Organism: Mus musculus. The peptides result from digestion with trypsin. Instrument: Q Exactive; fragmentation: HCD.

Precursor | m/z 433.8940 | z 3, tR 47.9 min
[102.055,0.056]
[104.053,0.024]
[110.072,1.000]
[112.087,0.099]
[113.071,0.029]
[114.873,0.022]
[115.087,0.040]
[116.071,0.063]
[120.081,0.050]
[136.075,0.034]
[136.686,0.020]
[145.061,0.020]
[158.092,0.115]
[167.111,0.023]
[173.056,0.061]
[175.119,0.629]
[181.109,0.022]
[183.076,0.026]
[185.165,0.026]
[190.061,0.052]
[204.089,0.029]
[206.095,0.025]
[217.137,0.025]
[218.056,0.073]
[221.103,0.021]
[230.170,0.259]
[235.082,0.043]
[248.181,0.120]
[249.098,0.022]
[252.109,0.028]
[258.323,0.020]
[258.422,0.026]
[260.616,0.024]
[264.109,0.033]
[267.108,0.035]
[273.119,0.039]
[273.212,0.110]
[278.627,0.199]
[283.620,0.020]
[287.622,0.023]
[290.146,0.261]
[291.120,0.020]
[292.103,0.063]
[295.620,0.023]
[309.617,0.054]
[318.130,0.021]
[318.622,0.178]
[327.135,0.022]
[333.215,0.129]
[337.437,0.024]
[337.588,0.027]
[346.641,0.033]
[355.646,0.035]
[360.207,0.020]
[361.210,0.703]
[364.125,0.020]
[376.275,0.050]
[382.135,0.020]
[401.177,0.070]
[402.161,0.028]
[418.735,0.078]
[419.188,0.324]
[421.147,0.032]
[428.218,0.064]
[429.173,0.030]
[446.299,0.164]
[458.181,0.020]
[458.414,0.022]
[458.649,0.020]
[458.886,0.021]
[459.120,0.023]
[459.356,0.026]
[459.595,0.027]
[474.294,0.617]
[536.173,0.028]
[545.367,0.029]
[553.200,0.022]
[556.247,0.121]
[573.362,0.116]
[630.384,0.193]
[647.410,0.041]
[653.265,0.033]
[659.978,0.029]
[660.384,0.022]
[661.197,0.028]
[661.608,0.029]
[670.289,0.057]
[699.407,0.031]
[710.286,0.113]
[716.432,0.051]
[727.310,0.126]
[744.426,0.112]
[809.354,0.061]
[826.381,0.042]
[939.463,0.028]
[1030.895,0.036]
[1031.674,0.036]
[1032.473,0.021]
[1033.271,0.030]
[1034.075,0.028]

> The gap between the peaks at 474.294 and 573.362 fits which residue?
The separation is 99.068, consistent with valine (V) at residue mass 99.068.

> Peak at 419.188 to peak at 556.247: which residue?
A gap of 137.059 fits histidine (H), residue mass 137.059.

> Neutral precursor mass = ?
1298.660 Da, calculated as (m/z − 1.00728) × 3.

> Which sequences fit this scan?
(tmt)-MIVGNHEDR [confident, 99%]

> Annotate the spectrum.
imm E: 102.055
imm M: 104.053
imm H: 110.072
imm R-NH3: 112.087
y1-NH3: 158.092
y1: 175.119
tag ion: 230.170
int HE-H2O: 249.098
int NH: 252.109
int HE: 267.108
y2-NH3: 273.119
y4++: 278.627
y2: 290.146
y5-NH3++: 327.135
a1: 333.215
y6-NH3++: 355.646
b1: 361.210
int HED-H2O: 364.125
int HED: 382.135
y3-H2O: 401.177
y3-NH3: 402.161
y3: 419.188
parent-NH3+++: 428.218
a2: 446.299
b2: 474.294
a3: 545.367
y4: 556.247
b3: 573.362
b4: 630.384
y5-NH3: 653.265
y5: 670.289
y6-NH3: 710.286
a5: 716.432
y6: 727.310
b5: 744.426
y7-NH3: 809.354
y7: 826.381
y8: 939.463

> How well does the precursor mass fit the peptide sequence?
Compared with the calculated m/z (433.8941), the error amounts to -0.2 ppm.

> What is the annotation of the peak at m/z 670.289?
For m/z 670.289, the assignment is y5: the last 5 residues (NHEDR), charge 1+.